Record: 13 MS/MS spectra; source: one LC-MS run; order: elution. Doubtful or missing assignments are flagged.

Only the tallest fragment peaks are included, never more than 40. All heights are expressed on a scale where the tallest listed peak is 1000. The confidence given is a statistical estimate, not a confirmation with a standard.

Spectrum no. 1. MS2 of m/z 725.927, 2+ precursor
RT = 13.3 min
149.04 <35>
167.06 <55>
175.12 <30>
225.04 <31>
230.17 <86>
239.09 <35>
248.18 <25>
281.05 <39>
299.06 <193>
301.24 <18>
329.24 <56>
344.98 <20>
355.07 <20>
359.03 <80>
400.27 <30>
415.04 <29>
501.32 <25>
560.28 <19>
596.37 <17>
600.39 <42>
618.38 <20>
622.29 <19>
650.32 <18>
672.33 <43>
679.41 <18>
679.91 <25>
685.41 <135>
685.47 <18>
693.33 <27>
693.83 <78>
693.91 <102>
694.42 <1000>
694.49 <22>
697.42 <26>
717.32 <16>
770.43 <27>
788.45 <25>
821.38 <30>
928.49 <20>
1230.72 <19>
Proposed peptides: no peptide assigned

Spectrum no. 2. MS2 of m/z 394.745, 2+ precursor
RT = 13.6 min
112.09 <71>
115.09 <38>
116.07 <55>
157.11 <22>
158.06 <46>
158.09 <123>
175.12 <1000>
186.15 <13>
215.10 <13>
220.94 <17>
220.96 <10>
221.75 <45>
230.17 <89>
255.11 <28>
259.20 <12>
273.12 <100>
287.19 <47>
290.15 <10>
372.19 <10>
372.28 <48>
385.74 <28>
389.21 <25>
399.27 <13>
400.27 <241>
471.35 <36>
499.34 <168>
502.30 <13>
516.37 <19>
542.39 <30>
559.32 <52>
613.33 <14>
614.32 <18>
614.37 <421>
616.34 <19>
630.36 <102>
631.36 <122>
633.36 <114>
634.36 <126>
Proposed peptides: unidentified

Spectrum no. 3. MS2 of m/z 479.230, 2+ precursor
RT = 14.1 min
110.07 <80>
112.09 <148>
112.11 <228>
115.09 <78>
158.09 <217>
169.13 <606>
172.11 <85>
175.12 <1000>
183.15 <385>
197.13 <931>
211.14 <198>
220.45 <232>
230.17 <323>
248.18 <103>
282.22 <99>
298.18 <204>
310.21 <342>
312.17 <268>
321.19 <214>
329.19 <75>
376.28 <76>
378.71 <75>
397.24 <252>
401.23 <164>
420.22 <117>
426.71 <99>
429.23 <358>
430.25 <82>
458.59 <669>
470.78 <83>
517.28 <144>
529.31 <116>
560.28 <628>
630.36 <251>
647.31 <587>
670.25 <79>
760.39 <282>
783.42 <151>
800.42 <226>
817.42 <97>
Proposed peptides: no confident match

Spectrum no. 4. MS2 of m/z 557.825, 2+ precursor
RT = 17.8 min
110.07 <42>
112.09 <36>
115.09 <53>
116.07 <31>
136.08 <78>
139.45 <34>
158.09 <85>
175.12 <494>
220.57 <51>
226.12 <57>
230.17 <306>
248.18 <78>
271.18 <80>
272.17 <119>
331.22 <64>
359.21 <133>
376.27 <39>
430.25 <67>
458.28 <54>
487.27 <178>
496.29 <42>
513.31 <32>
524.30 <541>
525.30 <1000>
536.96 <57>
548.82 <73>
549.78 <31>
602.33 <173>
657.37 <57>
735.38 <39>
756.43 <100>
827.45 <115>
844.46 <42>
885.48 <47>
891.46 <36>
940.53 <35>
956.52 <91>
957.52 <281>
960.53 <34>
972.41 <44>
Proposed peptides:
1. [+229.1629]-TEAAPQLR (60%)
Peaks accounted for: 175.12 -> y1; 513.31 -> y4; 331.22 -> b1; 602.33 -> b4; 827.45 -> b6; 940.53 -> b7; 158.09 -> y1-NH3; 271.18 -> y2-NH3; 496.29 -> y4-NH3; 548.82 -> precursor-H2O^2+; 112.09 -> immonium R-NH3; 230.17 -> whole tag

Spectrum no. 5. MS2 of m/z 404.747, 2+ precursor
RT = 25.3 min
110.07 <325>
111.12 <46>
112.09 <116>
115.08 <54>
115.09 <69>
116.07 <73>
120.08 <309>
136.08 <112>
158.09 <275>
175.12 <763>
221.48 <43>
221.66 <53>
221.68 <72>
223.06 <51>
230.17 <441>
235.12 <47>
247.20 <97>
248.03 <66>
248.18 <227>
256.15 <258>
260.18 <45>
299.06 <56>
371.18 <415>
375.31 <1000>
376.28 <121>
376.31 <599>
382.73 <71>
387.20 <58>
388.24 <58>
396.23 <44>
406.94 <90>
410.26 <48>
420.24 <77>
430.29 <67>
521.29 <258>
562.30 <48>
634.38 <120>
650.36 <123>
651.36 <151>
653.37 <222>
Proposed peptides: unidentified

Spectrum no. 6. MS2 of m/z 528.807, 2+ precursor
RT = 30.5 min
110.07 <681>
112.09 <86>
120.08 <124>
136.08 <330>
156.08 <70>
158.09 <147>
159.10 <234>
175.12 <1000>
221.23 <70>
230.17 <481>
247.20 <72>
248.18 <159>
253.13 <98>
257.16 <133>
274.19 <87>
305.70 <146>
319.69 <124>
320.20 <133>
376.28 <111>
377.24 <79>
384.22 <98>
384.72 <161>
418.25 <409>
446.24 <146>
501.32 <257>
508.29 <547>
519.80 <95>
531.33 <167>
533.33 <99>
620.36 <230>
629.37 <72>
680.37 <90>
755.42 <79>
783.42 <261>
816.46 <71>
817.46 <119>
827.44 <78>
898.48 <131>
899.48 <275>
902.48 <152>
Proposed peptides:
1. [+229.1629]-FGVSYVR (80%)
Peaks accounted for: 175.12 -> y1; 274.19 -> y2; 680.37 -> y6; 377.24 -> b1; 533.33 -> b3; 620.36 -> b4; 783.42 -> b5; 158.09 -> y1-NH3; 257.16 -> y2-NH3; 755.42 -> a5; 519.80 -> precursor-H2O^2+; 112.09 -> immonium R-NH3; 120.08 -> immonium F; 136.08 -> immonium Y; 230.17 -> whole tag

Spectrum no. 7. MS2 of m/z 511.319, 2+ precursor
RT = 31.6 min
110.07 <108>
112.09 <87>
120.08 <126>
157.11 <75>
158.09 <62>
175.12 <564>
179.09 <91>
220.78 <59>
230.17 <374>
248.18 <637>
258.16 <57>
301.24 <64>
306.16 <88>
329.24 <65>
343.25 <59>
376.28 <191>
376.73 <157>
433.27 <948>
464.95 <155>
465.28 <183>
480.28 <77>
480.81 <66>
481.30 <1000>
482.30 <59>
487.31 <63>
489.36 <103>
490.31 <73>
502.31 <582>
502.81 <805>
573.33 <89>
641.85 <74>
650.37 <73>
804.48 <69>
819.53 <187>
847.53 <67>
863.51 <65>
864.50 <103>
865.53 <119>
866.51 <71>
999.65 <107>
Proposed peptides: unidentified

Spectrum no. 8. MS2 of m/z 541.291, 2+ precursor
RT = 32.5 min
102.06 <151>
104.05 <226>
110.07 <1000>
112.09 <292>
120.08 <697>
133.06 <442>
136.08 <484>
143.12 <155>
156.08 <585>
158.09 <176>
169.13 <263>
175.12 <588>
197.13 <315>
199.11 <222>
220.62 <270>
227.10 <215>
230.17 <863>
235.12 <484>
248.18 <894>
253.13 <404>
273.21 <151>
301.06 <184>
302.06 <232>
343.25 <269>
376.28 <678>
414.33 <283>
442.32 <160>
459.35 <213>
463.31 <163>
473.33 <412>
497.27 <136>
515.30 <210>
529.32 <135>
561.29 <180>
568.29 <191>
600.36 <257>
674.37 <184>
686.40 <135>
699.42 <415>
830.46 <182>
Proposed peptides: no reliable match

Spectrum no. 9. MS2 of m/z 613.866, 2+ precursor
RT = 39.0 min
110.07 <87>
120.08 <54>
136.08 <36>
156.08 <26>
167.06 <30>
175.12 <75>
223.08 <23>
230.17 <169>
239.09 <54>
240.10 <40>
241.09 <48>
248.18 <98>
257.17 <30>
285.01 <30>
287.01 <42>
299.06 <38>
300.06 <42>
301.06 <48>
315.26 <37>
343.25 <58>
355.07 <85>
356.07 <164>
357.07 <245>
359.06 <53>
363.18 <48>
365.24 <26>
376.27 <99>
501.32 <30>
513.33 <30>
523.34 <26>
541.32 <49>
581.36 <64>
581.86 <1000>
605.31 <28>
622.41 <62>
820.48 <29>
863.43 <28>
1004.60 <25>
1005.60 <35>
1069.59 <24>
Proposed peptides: not identified

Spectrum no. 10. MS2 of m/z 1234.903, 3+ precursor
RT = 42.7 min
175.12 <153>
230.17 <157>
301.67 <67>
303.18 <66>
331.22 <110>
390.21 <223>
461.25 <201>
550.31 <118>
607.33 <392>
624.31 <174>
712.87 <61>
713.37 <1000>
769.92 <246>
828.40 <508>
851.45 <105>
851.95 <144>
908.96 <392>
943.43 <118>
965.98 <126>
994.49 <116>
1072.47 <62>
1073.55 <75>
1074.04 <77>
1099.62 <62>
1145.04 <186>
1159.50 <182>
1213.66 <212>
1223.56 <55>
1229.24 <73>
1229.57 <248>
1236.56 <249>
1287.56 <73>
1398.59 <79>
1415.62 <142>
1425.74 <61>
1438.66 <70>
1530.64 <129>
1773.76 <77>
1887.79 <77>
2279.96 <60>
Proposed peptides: no reliable match

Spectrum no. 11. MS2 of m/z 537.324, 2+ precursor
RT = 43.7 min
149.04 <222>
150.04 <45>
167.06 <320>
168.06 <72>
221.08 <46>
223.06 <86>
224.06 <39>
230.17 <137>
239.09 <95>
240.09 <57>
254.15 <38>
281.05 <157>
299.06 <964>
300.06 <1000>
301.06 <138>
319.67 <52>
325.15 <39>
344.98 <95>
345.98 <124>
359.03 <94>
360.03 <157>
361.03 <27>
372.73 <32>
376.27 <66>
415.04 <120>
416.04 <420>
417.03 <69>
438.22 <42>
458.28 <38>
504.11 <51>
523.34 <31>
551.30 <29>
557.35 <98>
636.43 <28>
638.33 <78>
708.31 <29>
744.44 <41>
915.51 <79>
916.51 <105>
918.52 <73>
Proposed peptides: unassigned

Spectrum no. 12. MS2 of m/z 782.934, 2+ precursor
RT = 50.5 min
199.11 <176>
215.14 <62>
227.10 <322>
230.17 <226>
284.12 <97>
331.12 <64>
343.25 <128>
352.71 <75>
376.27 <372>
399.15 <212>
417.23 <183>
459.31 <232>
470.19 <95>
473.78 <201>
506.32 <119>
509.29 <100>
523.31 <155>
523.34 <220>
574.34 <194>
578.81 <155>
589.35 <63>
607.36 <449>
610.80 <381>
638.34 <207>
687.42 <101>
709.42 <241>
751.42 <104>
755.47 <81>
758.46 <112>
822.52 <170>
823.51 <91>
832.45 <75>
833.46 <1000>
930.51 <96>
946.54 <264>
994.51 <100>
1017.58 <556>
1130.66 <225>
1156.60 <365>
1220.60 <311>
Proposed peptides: not identified

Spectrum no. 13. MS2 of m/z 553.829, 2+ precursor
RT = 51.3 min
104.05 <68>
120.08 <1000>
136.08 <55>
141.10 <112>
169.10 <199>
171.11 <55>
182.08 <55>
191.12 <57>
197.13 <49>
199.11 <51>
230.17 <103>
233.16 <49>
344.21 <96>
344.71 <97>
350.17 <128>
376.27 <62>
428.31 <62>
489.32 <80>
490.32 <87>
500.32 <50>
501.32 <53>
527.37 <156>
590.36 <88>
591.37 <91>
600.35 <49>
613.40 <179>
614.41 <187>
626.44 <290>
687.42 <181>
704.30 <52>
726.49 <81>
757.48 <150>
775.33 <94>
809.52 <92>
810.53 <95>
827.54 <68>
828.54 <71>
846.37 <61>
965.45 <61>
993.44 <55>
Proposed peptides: no confident match

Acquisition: Organism(s): Oceanidesulfovibrio marinus. Recorded for this sample: run type: fraction series; strain: CS1; material: cells. Protein digestion was performed with trypsin. Instrument: Q Exactive Plus, HCD.